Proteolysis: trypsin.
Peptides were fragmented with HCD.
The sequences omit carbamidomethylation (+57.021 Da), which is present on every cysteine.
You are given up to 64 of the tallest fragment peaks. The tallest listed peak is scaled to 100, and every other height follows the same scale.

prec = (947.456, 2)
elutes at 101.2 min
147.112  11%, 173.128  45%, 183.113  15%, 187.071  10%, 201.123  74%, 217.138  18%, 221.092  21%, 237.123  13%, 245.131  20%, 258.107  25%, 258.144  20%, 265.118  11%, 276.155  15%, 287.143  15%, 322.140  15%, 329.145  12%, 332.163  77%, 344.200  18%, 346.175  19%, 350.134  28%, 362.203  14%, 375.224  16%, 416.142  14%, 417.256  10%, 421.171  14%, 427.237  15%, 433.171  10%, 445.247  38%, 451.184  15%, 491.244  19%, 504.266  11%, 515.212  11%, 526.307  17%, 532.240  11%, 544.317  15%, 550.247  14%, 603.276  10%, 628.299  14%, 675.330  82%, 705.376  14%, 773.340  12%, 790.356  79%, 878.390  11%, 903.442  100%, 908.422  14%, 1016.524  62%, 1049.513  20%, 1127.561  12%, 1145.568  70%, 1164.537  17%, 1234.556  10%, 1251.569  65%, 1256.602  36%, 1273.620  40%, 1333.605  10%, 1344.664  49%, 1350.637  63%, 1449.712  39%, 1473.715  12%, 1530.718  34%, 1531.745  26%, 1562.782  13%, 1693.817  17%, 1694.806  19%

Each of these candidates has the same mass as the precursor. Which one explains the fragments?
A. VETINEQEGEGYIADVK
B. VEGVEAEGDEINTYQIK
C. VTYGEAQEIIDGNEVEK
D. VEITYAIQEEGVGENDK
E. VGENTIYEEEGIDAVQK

Which one? C, VTYGEAQEIIDGNEVEK. b and y ions matched in the spectrum: 1 for A, 1 for B, 16 for C, 1 for D and 1 for E.

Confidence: very strong, 99%
Peak annotations: 147.112 = y1+, 173.128 = a2+, 183.113 = b2-H2O+, 187.071 = internal GE, 201.123 = b2+, 221.092 = internal YG, 237.123 = internal TY-CO, 258.107 = internal QE, 258.144 = y2-H2O+, 265.118 = internal TY, 276.155 = y2+, 322.140 = internal TYG, 329.145 = internal EAQ, 346.175 = b3-H2O+, 350.134 = internal YGE, 375.224 = y3+, 416.142 = internal DGNE, 421.171 = internal YGEA, 451.184 = internal TYGE, 504.266 = y4+, 532.240 = b5-H2O+, 550.247 = b5+, 603.276 = b6-H2O+, 675.330 = y6+, 790.356 = y7+, 878.390 = b8+, 903.442 = y8+, 1016.524 = y9+, 1127.561 = y10-H2O+, 1145.568 = y10+, 1256.602 = y11-NH3+, 1273.620 = y11+, 1344.664 = y12+, 1473.715 = y13+, 1530.718 = y14+
Probably mixed in: TVMIVVSDSQETIENTK, charge 2, m/z 947.48; its peaks: 332.163 = b3+, 362.203 = y3+, 445.247 = b4+, 491.244 = y4+, 544.317 = b5+, 705.376 = y6+, 1049.513 = y9+, 1164.537 = y10+, 1251.569 = y11+, 1350.637 = y12+, 1449.712 = y13+, 1562.782 = y14+